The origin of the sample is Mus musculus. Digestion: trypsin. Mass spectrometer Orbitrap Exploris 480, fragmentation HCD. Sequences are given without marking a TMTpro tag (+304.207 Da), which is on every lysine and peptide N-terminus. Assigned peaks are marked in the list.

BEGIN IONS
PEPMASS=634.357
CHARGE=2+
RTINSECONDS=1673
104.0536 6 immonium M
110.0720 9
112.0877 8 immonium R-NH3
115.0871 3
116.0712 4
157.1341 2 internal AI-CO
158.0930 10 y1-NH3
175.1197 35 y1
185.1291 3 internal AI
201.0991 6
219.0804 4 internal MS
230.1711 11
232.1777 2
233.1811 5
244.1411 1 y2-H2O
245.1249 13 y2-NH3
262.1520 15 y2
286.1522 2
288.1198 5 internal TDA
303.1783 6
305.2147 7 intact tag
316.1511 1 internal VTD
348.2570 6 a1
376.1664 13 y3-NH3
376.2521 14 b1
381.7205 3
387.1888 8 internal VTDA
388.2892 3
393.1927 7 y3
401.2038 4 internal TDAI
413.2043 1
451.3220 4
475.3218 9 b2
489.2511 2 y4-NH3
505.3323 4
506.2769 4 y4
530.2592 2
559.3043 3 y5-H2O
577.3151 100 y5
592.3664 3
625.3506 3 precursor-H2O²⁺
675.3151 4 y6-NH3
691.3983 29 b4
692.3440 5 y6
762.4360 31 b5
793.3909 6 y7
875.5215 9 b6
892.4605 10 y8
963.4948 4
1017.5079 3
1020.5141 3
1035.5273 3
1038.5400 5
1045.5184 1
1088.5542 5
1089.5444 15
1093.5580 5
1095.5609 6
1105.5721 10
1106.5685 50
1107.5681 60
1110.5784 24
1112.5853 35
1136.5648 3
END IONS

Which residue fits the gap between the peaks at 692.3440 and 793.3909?
The gap amounts to 101.0469; the matching residue is threonine (T) at residue mass 101.0477.

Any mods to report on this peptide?
No, none to report.

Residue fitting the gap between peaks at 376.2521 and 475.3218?
Between the peaks lies a gap of 99.0697, matching valine (V), for which the residue mass is 99.0684.

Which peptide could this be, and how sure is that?
AVTDAIMSR [near certain, 99%]

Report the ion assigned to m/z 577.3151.
Peak m/z 577.3151 -> y5: the last 5 residues (AIMSR), charge 1+.

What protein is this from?
E3 ubiquitin-protein ligase synoviolin (Syvn1, Q9DBY1), residues 258 to 266.

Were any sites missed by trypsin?
Missed sites: 0.